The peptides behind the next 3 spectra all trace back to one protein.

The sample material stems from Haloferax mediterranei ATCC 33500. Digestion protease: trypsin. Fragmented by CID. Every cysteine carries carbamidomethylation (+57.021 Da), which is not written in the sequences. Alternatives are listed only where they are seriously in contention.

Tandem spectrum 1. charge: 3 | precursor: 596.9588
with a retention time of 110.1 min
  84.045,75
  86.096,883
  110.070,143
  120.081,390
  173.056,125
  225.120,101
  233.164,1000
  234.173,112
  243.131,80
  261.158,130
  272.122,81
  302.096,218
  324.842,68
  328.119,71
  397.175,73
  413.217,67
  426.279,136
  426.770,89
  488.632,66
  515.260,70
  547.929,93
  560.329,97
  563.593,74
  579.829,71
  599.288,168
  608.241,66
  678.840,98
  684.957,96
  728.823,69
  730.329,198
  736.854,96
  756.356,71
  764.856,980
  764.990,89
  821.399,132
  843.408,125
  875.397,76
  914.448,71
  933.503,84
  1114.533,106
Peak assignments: 599.288 [y5], 730.329 [y6 +M], 843.408 [y7 +I], 914.448 [y8 +A], 1114.533 [y10 +AE], 678.840 [y12(2+) +EI], 764.856 [y14(2+) +GD], 821.399 [y15(2+) +I], 261.158 [b2 +FI], 875.397 [b8], 756.356 [y14-17(2+)], 233.164 [a2], 173.056 [int(GD)], 272.122 [int(AEA)], 302.096 [int(GDE)], 84.045 [imm(E-18)], 86.096 [imm(L/I)], 110.070 [imm(H)], 120.081 [imm(F)]
Match: FIGDEIAEAIMDATHR
Estimated confidence: near certain

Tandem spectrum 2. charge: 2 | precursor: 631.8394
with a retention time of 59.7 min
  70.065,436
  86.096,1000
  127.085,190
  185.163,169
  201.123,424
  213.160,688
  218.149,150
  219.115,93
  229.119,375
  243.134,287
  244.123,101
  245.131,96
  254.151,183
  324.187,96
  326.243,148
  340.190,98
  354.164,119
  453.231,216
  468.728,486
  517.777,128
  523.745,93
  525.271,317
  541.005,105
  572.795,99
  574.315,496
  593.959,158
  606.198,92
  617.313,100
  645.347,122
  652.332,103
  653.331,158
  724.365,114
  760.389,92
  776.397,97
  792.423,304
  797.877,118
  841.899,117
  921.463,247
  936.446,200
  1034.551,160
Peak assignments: 218.149 [y2 +AK], 574.315 [y6], 645.347 [y7 +A], 792.423 [y8 +F], 921.463 [y9 +E], 1034.551 [y10 +L], 517.777 [y10(2+)], 229.119 [b2 +EV], 324.187 [b3-18], 453.231 [b4-18], 201.123 [a2], 185.163 [int(VL-28)], 213.160 [int(VL)], 243.134 [int(LE)], 86.096 [imm(L/I)]
Match: EVLEFAGAEVAK
Estimated confidence: very likely

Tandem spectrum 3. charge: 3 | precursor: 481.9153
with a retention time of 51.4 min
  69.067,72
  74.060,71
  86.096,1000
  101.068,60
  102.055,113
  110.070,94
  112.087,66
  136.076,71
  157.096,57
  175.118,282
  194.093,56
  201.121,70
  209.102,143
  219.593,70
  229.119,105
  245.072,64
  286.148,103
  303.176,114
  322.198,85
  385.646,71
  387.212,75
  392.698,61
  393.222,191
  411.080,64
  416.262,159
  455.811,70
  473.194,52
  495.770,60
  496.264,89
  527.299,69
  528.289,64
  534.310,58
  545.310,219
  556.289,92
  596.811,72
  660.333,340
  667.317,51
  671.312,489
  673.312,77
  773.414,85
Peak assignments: 175.118 [y1 +R], 303.176 [y2 +Q], 416.262 [y3 +I], 545.310 [y4 +E], 660.333 [y5 +D], 773.414 [y6 +I], 387.212 [y6(2+)], 209.102 [b2 +HA], 393.222 [b4 +LA], 556.289 [b5 +Y], 671.312 [b6 +D], 392.698 [b7(2+) +I], 286.148 [y2-17], 527.299 [y4-18], 528.289 [a5], 201.121 [int(DI-28)], 229.119 [int(DI)], 86.096 [imm(L/I)], 102.055 [imm(E)], 110.070 [imm(H)], 112.087 [imm(R-17)], 136.076 [imm(Y)]
Match: HALAYDIDEIQR
Estimated confidence: near certain

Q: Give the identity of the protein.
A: Serine protein kinase (prkA, I3R8E9).

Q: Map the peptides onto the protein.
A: FIGDEIAEAIMDATHR (467-482), HALAYDIDEIQR (535-546), EVLEFAGAEVAK (674-685).

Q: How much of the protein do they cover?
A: The protein has 690 residues and they cover 40 of them (6%).